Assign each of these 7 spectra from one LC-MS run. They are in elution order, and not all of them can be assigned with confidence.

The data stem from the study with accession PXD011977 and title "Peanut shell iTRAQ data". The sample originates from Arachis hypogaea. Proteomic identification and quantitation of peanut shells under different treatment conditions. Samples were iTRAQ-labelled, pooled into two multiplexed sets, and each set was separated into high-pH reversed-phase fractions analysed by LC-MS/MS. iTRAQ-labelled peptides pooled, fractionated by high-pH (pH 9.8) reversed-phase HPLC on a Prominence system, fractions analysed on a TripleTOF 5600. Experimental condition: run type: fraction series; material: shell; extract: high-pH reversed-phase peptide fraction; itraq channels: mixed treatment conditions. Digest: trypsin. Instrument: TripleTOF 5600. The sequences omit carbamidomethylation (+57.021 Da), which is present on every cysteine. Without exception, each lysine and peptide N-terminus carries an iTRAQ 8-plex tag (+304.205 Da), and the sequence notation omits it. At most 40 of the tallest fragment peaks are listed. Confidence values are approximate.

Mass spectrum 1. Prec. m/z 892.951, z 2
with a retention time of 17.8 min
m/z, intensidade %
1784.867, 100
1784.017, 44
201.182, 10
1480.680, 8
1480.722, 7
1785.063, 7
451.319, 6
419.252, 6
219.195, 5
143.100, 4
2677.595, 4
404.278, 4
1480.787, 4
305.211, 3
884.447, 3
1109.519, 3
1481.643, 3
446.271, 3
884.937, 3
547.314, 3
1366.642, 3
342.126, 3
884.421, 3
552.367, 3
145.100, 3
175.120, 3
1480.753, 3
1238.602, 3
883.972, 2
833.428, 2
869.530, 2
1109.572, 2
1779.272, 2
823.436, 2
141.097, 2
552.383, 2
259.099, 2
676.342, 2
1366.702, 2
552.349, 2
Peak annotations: 419.252 b1+, 305.211 tag ion, 884.447 p-NH3++, 1109.519 y10+, 446.271 y4+, 547.314 b2+, 1366.642 y12+, 175.120 y1+, 1238.602 y11+, 833.428 y8+, 823.436 b4+
Match: NQEFECAGVALSR (0.90)

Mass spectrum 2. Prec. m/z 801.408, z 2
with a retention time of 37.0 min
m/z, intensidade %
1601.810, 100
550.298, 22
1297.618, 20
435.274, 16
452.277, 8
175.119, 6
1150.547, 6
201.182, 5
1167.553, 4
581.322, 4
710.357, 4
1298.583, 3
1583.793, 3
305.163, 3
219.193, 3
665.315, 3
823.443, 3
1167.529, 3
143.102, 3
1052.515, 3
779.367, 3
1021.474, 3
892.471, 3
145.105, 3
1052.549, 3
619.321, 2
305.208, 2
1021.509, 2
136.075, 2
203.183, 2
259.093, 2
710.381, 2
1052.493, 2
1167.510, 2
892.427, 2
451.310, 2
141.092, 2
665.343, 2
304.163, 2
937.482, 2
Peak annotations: 1601.810 p+, 550.298 y4+, 435.274 y3+, 452.277 b1+, 175.119 y1+, 1150.547 y9+, 1167.553 b7+, 581.322 b2+, 710.357 b3+, 305.163 y2-NH3+, 665.315 y5+, 823.443 b4+, 1052.515 b6+, 779.367 y6+, 1021.509 y8+, 937.482 b5+
Match: FEELNN[+0.9840]DLFR (0.99)

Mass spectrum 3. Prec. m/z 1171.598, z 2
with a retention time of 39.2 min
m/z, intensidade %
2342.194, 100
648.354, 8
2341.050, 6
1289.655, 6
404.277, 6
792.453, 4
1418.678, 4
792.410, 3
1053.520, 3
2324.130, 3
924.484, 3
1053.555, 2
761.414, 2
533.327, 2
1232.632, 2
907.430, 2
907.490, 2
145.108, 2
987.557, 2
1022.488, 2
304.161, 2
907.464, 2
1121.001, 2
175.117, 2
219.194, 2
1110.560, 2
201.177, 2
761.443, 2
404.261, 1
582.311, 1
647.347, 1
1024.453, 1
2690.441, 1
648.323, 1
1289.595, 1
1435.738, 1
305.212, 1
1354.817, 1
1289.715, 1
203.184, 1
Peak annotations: 2342.194 p+, 648.354 b3+, 1289.655 y12+, 404.277 b1+, 1418.678 y13+, 924.484 b5+, 1053.555 b6+, 533.327 b2+, 1232.632 y11+, 1022.488 y9+, 907.464 y8+, 175.117 y1+, 1110.560 b7+, 761.443 b4+, 647.347 y6-NH3+, 1435.738 b10+, 305.212 tag ion
Match: VEN[+0.9840]LYEGPLDDQYAAAIR (0.99)

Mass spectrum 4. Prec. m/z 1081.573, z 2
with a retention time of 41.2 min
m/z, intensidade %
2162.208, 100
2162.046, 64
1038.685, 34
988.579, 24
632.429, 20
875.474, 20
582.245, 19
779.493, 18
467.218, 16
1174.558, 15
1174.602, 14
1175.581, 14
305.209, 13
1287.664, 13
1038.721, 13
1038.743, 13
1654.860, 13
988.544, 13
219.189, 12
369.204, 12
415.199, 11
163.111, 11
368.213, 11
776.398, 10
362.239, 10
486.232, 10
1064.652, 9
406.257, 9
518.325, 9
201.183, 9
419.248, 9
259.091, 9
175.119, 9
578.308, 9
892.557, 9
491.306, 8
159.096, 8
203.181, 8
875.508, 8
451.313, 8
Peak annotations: 988.579 b7+, 875.474 b6+, 582.245 y4+, 467.218 y3+, 1174.558 y10+, 305.209 tag ion, 1287.664 y11+, 776.398 b5+, 362.239 b1+, 518.325 b3+, 419.248 b2+, 175.119 y1+
Match: GGVEEVLPLGPLN[+0.9840]DYER (0.95)

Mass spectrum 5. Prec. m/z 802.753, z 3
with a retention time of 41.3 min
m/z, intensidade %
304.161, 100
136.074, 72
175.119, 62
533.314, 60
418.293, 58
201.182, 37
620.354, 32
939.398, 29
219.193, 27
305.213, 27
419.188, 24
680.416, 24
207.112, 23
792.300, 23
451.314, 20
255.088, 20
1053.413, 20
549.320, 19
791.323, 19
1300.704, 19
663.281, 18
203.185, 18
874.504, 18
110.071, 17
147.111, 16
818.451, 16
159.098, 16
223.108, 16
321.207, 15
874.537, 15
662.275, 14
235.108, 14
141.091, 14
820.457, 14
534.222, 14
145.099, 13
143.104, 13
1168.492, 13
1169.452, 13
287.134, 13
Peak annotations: 136.074 Imm-Y, 175.119 y1+, 305.213 tag ion, 680.416 y6+, 874.504 y8+, 110.071 Imm-H
Match: YGLSDDTVDFIGHAIALHR as its M+2 isotope (0.50); or IDSPGGDALASDLMWREIR (0.05); or something else (0.45)

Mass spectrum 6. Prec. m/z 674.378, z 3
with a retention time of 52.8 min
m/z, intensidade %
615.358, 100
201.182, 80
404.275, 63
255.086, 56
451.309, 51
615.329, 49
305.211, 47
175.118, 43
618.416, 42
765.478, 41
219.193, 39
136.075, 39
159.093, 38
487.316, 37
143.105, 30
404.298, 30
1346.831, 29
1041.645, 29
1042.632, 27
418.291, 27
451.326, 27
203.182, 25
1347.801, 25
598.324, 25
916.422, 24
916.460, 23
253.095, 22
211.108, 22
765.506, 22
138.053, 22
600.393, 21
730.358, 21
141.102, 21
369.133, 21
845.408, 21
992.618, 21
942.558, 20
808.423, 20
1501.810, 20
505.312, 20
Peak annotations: 615.358 y5+, 404.275 b1+, 305.211 tag ion, 175.118 y1+, 618.416 b3+, 765.478 b4+, 487.316 b2-H2O+, 598.324 y5-NH3+, 916.422 y8+, 600.393 b3-H2O+, 845.408 y7+, 992.618 b6+
Match: VTLFLNLAN[+0.9840]DPTIER (0.95)

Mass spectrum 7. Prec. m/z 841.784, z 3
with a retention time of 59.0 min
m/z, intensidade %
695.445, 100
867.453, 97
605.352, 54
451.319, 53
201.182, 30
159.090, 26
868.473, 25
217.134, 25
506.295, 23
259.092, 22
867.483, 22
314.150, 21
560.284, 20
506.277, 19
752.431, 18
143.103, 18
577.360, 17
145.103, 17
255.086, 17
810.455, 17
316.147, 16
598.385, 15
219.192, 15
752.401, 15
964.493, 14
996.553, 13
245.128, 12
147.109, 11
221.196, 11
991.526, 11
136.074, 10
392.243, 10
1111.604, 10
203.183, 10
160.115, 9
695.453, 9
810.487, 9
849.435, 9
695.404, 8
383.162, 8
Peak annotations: 695.445 y3+, 867.453 b5+, 605.352 b3+, 451.319 y1+, 159.090 Imm-W, 217.134 int PF-CO, 506.295 b2+, 752.431 b4+, 577.360 a3+, 810.455 y4+, 598.385 y2+, 964.493 b6+, 996.553 y5+, 245.128 int PF, 392.243 b1+, 849.435 b5-H2O+
Match: SNVFDPFSLDVWDPFK as its M+2 isotope (0.99)